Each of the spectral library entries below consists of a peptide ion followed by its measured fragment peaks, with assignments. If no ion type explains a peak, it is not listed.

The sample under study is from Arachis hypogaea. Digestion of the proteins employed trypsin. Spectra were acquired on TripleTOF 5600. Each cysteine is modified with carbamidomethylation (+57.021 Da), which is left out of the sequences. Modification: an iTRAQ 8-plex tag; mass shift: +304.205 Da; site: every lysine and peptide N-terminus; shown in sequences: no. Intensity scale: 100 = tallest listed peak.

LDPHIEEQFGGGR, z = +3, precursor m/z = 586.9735
(110.070 27) imm H
(207.125 11) int. PH-CO
(235.119 41) int. PH
(305.211 9) intact tag
(346.182 6) y4
(348.202 6) int. PHI
(418.296 20) b1
(493.252 7) y5
(533.322 100) b2
(565.279 10) y10 2+
(621.303 9) y6
(630.375 10) b3
(739.438 5) a4
(750.341 8) y7
(767.429 6) b4
(861.370 5) y8-H2O
(879.400 56) y8
(992.483 53) y9
(1226.590 30) y11
Certainty: firm, 99%

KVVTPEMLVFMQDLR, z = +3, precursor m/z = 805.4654
(175.119 51) y1
(288.205 99) y2
(305.210 57) intact tag
(631.894 31) b6 2+
(737.508 68) b1
(809.381 54) y6
(836.573 61) b2
(908.457 100) y7
(935.646 51) b3
(1021.570 33) y8
(1393.845 35) b7
(1506.897 36) b8
Certainty: firm, 99%

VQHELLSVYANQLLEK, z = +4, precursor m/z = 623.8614
(110.070 13) imm H
(136.076 51) imm Y
(235.109 9) int. YA
(243.109 9) int. NQ
(305.215 17) intact tag
(451.316 69) y1
(532.333 31) b2
(562.349 16) y2-H2O
(580.359 58) y2
(669.398 18) b3
(693.456 34) y3
(770.447 9) a4
(798.436 62) b4
(911.527 55) b5
(1024.604 34) b6
(1093.627 100) b7-H2O
(1111.645 29) b7
(1182.707 11) a8
(1192.690 51) b8-H2O
(1210.708 9) b8
(1373.776 26) b9
(1444.808 11) b10
(1686.896 10) b12
Certainty: firm, 99%

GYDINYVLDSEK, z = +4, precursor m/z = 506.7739
(136.074 74) imm Y
(305.210 26) intact tag
(362.235 43) b1
(451.315 100) y1
(497.296 13) a2
(525.291 23) b2
(640.312 27) b3
(667.394 20) y3
(753.412 22) b4
(782.418 12) y4
(867.437 25) b5
Certainty: firm, 99%